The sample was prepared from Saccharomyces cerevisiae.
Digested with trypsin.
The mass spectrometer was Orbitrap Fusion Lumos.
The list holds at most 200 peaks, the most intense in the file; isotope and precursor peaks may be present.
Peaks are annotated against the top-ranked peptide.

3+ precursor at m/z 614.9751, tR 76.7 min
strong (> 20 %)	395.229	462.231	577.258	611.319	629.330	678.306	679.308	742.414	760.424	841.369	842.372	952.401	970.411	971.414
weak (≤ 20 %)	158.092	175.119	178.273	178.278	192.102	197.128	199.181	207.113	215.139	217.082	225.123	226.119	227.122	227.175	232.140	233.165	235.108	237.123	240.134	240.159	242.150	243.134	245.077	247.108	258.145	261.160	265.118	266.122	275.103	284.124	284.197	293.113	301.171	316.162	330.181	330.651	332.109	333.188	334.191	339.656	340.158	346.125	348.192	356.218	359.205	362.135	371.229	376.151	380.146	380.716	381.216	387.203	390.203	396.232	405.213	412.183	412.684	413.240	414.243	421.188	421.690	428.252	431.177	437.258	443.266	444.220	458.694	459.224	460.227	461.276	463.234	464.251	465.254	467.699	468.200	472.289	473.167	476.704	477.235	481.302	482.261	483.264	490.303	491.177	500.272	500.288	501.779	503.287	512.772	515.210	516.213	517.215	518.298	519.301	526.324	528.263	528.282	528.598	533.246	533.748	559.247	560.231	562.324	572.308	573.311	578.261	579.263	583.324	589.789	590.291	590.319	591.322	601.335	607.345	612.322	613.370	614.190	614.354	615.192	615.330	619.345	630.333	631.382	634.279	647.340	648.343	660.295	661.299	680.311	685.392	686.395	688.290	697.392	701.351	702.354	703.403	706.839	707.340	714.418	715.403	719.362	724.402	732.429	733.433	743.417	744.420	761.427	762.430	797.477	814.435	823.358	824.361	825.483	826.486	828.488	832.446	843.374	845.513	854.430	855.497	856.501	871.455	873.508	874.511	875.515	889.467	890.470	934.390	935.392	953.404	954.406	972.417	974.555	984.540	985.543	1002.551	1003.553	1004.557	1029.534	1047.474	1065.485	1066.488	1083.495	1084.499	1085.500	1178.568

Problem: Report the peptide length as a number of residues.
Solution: 15 residues.

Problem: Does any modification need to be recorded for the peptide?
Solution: Reportable modification: yes; acetylation on K3.

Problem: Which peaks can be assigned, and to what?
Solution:
175.119 → y1 +R
232.140 → y2 +G
333.188 → y3 +T
462.231 → y4 +E
577.258 → y5 +D
678.306 → y6 +T
339.656 → y6++
841.369 → y7 +Y
421.188 → y7++
970.411 → y8 +E
1083.495 → y9 +L
243.134 → b2 +EL
413.240 → b3 +K(ac)
500.272 → b4 +S
647.340 → b5 +F
760.424 → b6 +L
380.716 → b6++
873.508 → b7 +L
437.258 → b7++
1002.551 → b8 +E
501.779 → b8++
158.092 → y1-NH3
316.162 → y3-NH3
444.220 → y4-H2O
559.247 → y5-H2O
560.231 → y5-NH3
660.295 → y6-H2O
330.651 → y6-H2O++
823.358 → y7-H2O
412.183 → y7-H2O++
952.401 → y8-H2O
476.704 → y8-H2O++
1065.485 → y9-H2O
533.246 → y9-H2O++
1178.568 → y10-H2O
589.789 → y10-H2O++
706.839 → y12-H2O++
225.123 → b2-H2O
395.229 → b3-H2O
482.261 → b4-H2O
629.330 → b5-H2O
742.414 → b6-H2O
855.497 → b7-H2O
428.252 → b7-H2O++
984.540 → b8-H2O
215.139 → a2
619.345 → a5
732.429 → a6
845.513 → a7
974.555 → a8
199.181 → int LL-CO
207.113 → int SF-CO
217.082 → int TD
227.175 → int LL
233.165 → int FL-CO
235.108 → int SF
237.123 → int YT-CO
240.134 → int K(ac)S-H2O
245.077 → int DE
247.108 → int YT-H2O
258.145 → int K(ac)S
261.160 → int FL
265.118 → int YT
275.103 → int EY-H2O
284.197 → int LK(ac)
293.113 → int EY
330.181 → int SFL-H2O
346.125 → int TDE
348.192 → int SFL
356.218 → int LLE
362.135 → int YTD-H2O
371.229 → int LK(ac)S
380.146 → int YTD
387.203 → int K(ac)SF-H2O
405.213 → int K(ac)SF
461.276 → int SFLL
503.287 → int FLLE
518.298 → int LK(ac)SF
266.122 → int YT M+1
334.191 → y3 M+1
340.158 → y6++ M+1
381.216 → b6++ M+1
396.232 → b3-H2O M+1
412.684 → y7-H2O++ M+1
414.243 → b3 M+1
421.690 → y7++ M+1
463.234 → y4 M+1
483.264 → b4-H2O M+1
519.301 → int LK(ac)SF M+1
533.748 → y9-H2O++ M+1
578.261 → y5 M+1
579.263 → y5 M+2
590.291 → y10-H2O++ M+1
630.333 → b5-H2O M+1
648.343 → b5 M+1
661.299 → y6-H2O M+1
679.308 → y6 M+1
680.311 → y6 M+2
707.340 → y12-H2O++ M+1
733.433 → a6 M+1
743.417 → b6-H2O M+1
744.420 → b6-H2O M+2
761.427 → b6 M+1
762.430 → b6 M+2
824.361 → y7-H2O M+1
842.372 → y7 M+1
843.374 → y7 M+2
856.501 → b7-H2O M+1
874.511 → b7 M+1
875.515 → b7 M+2
953.404 → y8-H2O M+1
954.406 → y8-H2O M+2
971.414 → y8 M+1
972.417 → y8 M+2
985.543 → b8-H2O M+1
1003.553 → b8 M+1
1004.557 → b8 M+2
1066.488 → y9-H2O M+1
1084.499 → y9 M+1
1085.500 → y9 M+2

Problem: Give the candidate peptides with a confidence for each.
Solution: ELK(ac)SFLLEYTDETGR - 0.85; alternatively none of these - 0.15

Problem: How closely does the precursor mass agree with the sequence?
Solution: m/z (calc) = 614.9755; error = -0.7 ppm.